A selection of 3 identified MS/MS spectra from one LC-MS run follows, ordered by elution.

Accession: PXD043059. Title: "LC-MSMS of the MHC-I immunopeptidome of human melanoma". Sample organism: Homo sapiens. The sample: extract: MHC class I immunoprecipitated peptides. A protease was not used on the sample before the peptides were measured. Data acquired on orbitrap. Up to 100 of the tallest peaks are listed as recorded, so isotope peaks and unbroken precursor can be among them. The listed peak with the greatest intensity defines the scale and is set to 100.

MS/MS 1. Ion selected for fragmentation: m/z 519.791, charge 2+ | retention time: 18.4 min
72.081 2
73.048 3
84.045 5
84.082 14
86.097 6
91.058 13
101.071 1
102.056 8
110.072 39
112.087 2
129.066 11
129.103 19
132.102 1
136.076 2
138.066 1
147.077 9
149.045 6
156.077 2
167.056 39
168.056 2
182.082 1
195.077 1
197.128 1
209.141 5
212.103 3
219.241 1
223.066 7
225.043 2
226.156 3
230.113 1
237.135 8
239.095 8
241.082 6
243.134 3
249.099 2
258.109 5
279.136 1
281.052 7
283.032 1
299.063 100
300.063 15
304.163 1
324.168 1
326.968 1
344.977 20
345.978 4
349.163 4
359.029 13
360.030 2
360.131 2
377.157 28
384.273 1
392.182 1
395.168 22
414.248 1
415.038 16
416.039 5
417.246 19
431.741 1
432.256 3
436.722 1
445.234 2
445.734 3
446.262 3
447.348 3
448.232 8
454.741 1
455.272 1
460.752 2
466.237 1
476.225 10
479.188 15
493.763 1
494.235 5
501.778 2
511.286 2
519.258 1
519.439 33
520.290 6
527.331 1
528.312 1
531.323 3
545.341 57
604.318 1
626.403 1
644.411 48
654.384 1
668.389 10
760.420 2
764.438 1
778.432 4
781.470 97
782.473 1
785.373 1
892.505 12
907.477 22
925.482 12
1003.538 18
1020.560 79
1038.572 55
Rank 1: EQHVKREL (99%)
Intensity explained: 49%
Order not fixed by the main ion series: none
Peak assignments:
ion	m/z
imm V	72.081
imm E-18	84.045
imm K-17	84.082
imm L/I	86.097
imm Q	101.071
a1	102.056
imm H	110.072
imm R-17	112.087
y1	132.102
internal HV-28	209.141
a2	230.113
internal HV	237.135
b2-17	241.082
y2-18	243.134
b2	258.109
b3-18	377.157
internal VKR	384.273
b3	395.168
internal KRE	414.248
y3	417.246
b7-18^2	445.234
b7-17^2	445.734
y7-18^2	446.262
y7^2	455.272
b4-18	476.225
b4	494.235
y4-18	527.331
y4-17	528.312
y4	545.341
b5-18	604.318
y5-18	626.403
y5	644.411
b6-18	760.420
y6-17	764.438
b6	778.432
y6	781.470
y6+i	782.473
y7-17	892.505
b7	907.477
p	1038.572

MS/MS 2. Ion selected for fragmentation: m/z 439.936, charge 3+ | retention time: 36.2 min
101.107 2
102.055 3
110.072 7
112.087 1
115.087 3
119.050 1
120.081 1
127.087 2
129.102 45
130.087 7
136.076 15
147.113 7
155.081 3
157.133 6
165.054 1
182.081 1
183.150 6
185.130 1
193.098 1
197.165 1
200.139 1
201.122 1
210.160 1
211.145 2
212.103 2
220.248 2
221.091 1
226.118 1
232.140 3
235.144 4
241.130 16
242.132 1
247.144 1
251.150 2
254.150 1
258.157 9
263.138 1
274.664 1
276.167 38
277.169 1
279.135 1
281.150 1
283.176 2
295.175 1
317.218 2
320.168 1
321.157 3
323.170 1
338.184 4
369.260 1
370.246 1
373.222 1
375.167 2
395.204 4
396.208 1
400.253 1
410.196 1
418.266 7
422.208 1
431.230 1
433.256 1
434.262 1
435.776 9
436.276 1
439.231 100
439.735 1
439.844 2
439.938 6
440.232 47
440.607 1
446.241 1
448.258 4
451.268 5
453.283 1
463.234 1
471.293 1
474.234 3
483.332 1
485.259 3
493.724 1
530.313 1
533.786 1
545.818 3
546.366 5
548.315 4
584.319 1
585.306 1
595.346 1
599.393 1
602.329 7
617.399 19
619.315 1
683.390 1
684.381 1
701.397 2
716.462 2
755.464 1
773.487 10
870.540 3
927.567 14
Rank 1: KVYGPGVAKTGLK (99%)
Intensity explained: 37%
Order not fixed by the main ion series: G11-L12
Peak assignments:
ion	m/z
a1	101.107
y1-18	129.102
y1-17	130.087
imm Y	136.076
y1	147.113
y4-17^2	201.122
b2-18	210.160
b2-17	211.145
internal GPG	212.103
internal PGV	254.150
y3	317.218
b3-18	373.222
internal YGPG	375.167
y4-18	400.253
y4	418.266
b4-17	431.230
y9^2	435.776
y9^2+i	436.276
p^3	439.938
b4	448.258
internal PGVAK	453.283
y11^2	545.818
y5	546.366
b6-18	584.319
b6-17	585.306
y12^2	595.346
y6-18	599.393
b6	602.329
y6	617.399
b7-18	683.390
b7-17	684.381
b7	701.397
y7	716.462
y8	773.487
y9	870.540
y10	927.567

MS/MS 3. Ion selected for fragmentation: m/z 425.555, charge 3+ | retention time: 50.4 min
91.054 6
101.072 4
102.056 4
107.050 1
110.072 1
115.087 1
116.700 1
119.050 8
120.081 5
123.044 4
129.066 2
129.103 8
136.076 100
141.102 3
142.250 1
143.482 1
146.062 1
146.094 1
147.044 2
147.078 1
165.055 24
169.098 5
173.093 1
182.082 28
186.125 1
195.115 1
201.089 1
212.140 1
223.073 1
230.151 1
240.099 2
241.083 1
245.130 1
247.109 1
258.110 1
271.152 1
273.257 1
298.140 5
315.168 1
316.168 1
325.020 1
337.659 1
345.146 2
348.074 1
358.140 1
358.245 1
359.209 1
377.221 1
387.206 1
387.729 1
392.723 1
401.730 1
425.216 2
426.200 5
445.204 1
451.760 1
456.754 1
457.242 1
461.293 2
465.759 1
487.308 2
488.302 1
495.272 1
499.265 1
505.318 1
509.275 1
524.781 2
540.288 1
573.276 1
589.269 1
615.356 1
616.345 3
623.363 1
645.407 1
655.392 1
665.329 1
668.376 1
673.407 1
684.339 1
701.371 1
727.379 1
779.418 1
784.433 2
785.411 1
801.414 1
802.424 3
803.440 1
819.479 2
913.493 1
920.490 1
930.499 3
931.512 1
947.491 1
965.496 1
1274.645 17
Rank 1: KTKFPAEQYY (90%)
Intensity explained: 69%
Order not fixed by the main ion series: K1-T2, P5-A6
Peak assignments:
ion	m/z
imm Q	101.072
imm E	102.056
imm F	120.081
imm Y	136.076
internal PA-28	141.102
internal PA	169.098
internal AE-28	173.093
y1	182.082
internal AE	201.089
b2-18	212.140
b2	230.151
internal EQ-18	240.099
internal FP	245.130
internal EQ	258.110
internal PAE	298.140
internal FPA	316.168
y2	345.146
b3	358.245
internal TKF-18	359.209
internal TKF	377.221
b7-18^2	392.723
b7^2	401.730
internal PAEQ	426.200
b8-18^2	456.754
b8-17^2	457.242
b8^2	465.759
b4-18	487.308
b4	505.318
internal PAEQY	589.269
a6	645.407
b6-18	655.392
b6	673.407
b7-18	784.433
b7-17	785.411
b8-17	913.493
b8	930.499
p	1274.645